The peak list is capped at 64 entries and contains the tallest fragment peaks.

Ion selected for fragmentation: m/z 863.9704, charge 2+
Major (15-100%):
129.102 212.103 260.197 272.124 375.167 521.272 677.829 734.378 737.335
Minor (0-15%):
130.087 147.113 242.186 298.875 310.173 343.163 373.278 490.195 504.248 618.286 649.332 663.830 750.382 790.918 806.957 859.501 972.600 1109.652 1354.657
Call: DMKDKHLHSYVILK - very strong
Modifications: none; Theoretical neutral mass: 1725.9236 Da; Error: +1.5 ppm; Explained intensity: 55%
Fragment ions: y1 147.113; y2 260.197; y3 373.278; y7 859.501; y8 972.600; y9 1109.652; b3 375.167; b4 490.195; b5 618.286; b11 1354.657; b11++ 677.829; b12++ 734.378; b13++ 790.918; y1-H2O 129.102; y1-NH3 130.087; y2-H2O 242.186; b6-H2O 737.335

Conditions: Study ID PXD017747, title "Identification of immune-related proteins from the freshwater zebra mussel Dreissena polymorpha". Species of origin: Dreissena polymorpha. The protease here was trypsin. MS/MS acquired on Q Exactive HF.